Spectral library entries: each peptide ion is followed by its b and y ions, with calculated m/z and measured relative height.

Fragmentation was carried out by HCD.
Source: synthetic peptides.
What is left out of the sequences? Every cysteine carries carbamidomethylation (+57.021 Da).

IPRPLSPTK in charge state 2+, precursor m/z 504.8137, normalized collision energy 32
147.113 619 y1
211.144 31 b2
248.160 125 y2
289.195 6 b5 2+
332.711 116 b6 2+
345.213 450 y3
367.245 209 b3
381.237 46 b7 2+
399.745 27 y7 2+
431.761 57 b8 2+
432.245 126 y4
448.272 909 y8 2+
464.298 27 b4
577.382 171 b5
642.382 176 y6
664.414 999 b6
798.483 66 y7
862.515 458 b8
895.536 462 y8

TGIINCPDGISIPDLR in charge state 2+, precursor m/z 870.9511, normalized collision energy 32
159.076 58 b2
175.119 89 y1
272.160 573 b3
288.203 999 y2
385.245 90 b4
403.230 30 y3
499.287 135 b5
500.283 677 y4
541.796 49 y10 2+
613.367 73 y5
621.811 74 y11 2+
659.318 96 b6
678.832 5 y12 2+
700.399 307 y6
735.375 4 y13 2+
813.483 39 y7
870.504 348 y8
928.419 10 b9
985.531 69 y9
1041.503 17 b10
1082.584 976 y10
1128.535 6 b11
1241.620 4 b12
1242.615 223 y11
1338.672 4 b13
1356.658 318 y12
1453.699 8 b14
1469.742 61 y13

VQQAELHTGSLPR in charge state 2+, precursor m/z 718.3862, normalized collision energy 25
175.119 150 y1
228.134 839 b2
272.172 486 y2
356.193 436 b3
385.256 116 y3
427.230 150 b4
472.288 60 y4
505.275 47 y9 2+
529.309 450 y5
540.793 156 y10 2+
556.273 294 b5
604.823 974 y11 2+
630.357 695 y6
668.852 459 y12 2+
669.357 536 b6
767.416 999 y7
806.416 313 b7
880.500 685 y8
907.463 169 b8
1009.543 489 y9
1051.517 110 b10
1080.580 728 y10
1164.601 193 b11
1208.638 709 y11

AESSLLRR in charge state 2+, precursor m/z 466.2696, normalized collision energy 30
175.119 603 y1
201.087 452 b2
279.198 37 y4 2+
288.119 67 b3
322.714 53 y5 2+
331.220 36 y2
366.230 999 y6 2+
375.151 22 b4
430.751 187 y7 2+
444.304 58 y3
488.235 20 b5
557.388 28 y4
644.420 57 y5
731.452 143 y6
757.420 222 b7

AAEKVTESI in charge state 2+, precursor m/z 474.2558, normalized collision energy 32
132.102 999 y1
143.081 468 b2
219.134 798 y2
272.124 151 b3
348.177 32 y3
400.219 135 b4
449.224 39 y4
499.287 340 b5
600.335 157 b6
676.388 156 y6
729.378 283 b7
805.430 278 y7
816.410 179 b8
876.467 117 y8

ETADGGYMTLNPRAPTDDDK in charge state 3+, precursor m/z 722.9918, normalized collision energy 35
147.113 719 y1
231.098 285 b2
262.140 999 y2
377.167 287 y3
492.194 159 y4
507.746 261 y9 2+
564.768 188 y10 2+
621.310 318 y11 2+
671.833 766 y12 2+
690.294 332 y6
737.354 839 y13 2+
761.331 113 y7
818.885 234 y14 2+
847.396 339 y15 2+
875.907 445 y16 2+
933.420 290 y17 2+
968.939 172 y18 2+
1014.485 778 y9
1128.528 460 y10
1241.612 257 y11
1342.660 272 y12
1473.700 134 y13

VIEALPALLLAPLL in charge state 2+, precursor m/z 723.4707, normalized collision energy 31
132.102 20 y1
213.160 188 b2
245.186 126 y2
342.202 77 b3
342.239 999 y3
526.324 139 b5
623.376 19 b6
694.413 105 b7
807.497 174 b8
920.582 224 b9
1033.666 43 b10
1104.703 31 b11

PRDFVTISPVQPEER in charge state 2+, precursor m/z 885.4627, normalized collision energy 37
175.119 999 y1
254.161 333 b2
304.162 673 y2
369.188 305 b3
471.238 266 y8 2+
854.437 343 y7
941.469 624 y8
1054.553 244 y9
1112.610 205 b10
1155.600 411 y10
1240.668 269 b11
1401.737 304 y12
1466.764 204 b13
1516.764 296 y13